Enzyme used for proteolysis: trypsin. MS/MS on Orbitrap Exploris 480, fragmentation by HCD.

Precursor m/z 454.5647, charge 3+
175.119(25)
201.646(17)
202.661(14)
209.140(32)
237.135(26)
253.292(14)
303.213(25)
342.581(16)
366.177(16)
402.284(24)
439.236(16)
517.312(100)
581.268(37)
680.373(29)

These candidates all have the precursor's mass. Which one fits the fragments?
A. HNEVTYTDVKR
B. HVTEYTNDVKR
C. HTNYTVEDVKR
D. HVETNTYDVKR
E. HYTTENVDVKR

HVETNTYDVKR, candidate D. b and y ions that find a matching peak: 6 for A, 7 for B, 5 for C, 9 for D and 5 for E.

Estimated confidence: 99%
What each peak is: 175.12 [y1], 303.21 [y2], 402.28 [y3], 201.65 [y3^2], 517.31 [y4], 680.37 [y5], 237.14 [b2], 366.18 [b3], 581.27 [b5], 439.24 [y7-H2O^2], 209.14 [a2]